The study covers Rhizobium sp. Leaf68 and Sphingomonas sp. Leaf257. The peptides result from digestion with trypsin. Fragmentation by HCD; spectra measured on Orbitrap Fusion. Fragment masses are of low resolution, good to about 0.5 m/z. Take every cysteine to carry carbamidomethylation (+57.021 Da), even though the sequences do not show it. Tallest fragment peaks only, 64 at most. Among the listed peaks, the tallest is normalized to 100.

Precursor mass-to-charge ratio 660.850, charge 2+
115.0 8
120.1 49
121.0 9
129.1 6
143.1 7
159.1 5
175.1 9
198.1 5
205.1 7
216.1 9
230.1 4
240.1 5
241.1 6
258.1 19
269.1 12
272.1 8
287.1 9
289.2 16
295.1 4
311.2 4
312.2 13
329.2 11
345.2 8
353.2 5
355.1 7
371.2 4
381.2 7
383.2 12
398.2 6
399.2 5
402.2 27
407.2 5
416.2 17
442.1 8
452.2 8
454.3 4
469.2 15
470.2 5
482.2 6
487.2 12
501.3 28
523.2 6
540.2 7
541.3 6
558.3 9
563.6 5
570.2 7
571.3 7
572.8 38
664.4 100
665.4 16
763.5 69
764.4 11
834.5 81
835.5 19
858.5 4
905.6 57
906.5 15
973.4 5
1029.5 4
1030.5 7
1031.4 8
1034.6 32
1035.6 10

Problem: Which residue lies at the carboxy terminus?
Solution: Arginine, written R.

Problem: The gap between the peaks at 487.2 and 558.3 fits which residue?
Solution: The match is alanine (A): gap 71.1, residue mass 71.0.

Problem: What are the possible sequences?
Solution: ASQEAAVYVLNR, 0.99

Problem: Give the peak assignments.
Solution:
175.1 → y1
289.2 → y2
402.2 → y3
501.3 → y4
664.4 → y5
763.5 → y6
834.5 → y7
905.6 → y8
1034.6 → y9
159.1 → b2
287.1 → b3
416.2 → b4
487.2 → b5
558.3 → b6
272.1 → y2-NH3
572.8 → y10-H2O++
269.1 → b3-H2O
398.2 → b4-H2O
469.2 → b5-H2O
540.2 → b6-H2O
665.4 → y5 M+1
764.4 → y6 M+1
835.5 → y7 M+1
906.5 → y8 M+1
1035.6 → y9 M+1